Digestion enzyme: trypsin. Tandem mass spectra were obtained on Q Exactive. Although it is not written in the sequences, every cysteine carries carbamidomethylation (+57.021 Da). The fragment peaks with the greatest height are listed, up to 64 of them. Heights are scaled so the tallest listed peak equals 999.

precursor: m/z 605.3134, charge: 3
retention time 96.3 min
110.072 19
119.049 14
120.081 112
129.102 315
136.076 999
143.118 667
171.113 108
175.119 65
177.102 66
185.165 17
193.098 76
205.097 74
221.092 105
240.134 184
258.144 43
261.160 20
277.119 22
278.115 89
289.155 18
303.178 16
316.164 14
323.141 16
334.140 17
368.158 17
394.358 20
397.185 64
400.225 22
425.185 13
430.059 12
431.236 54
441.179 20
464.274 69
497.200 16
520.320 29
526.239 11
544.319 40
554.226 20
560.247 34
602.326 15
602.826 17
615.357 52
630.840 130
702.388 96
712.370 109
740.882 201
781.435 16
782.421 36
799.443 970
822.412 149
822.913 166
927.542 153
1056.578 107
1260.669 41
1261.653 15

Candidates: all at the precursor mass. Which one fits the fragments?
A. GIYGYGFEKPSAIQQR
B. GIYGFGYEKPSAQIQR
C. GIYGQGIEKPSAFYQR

Choose A, GIYGYGFEKPSAIQQR. Series b and y, matched ions: 18 for A, 14 for B and 6 for C.

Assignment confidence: very strong
Peak annotations: 175.12: y1; 303.18: y2; 431.24: y3; 544.32: y4; 615.36: y5; 702.39: y6; 799.44: y7; 400.23: y7^2; 927.54: y8; 464.27: y8^2; 1056.58: y9; 602.33: y10^2; 1260.67: y11; 630.84: y11^2; 712.37: y12^2; 740.88: y13^2; 822.41: y14^2; 171.11: b2; 781.44: y7-H2O; 782.42: y7-NH3; 316.16: b3-H2O; 143.12: a2; 177.10: internal GF-CO; 193.10: internal YG-CO; 205.10: internal GF; 221.09: internal YG; 240.13: internal EK-H2O; 258.14: internal EK; 277.12: internal FE; 278.12: internal GYG; 334.14: internal GFE; 368.16: internal YGF; 425.19: internal GYGF; 441.18: internal YGYG; 497.20: internal YGFE; 120.08: immonium F; 136.08: immonium Y; 602.83: y10^2 isotope; 822.91: y14^2 isotope